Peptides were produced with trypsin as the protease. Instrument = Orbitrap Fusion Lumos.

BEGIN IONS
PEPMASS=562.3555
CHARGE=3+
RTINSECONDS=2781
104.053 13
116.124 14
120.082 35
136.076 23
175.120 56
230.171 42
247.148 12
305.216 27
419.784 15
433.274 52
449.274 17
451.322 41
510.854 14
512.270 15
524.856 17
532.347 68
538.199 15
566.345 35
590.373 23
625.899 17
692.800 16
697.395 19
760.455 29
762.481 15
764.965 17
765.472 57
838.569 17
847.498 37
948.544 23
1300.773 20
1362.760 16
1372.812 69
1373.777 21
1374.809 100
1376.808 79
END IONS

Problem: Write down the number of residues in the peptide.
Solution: Peptide length = 9 residues.

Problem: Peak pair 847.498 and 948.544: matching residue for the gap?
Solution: The difference is 101.046, which corresponds to threonine (T), residue mass 101.048.

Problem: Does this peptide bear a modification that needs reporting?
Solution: Yes. Reportable: a TMTpro tag on the N-terminus and a TMTpro tag on K1.

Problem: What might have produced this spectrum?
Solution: {"[TMTpro]-K[TMTpro]TPLMAFLR": "99%"}

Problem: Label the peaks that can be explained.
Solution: 175.120 y1; 847.498 y7; 948.544 y8; 838.569 b2; 419.784 b2^2; 524.856 b4^2; 590.373 b5^2; 625.899 b6^2; 104.053 imm M; 120.082 imm F; 305.216 whole tag

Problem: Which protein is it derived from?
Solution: Breast carcinoma-amplified sequence 1 homolog (Bcas1, Q80YN3), residues 483 to 491.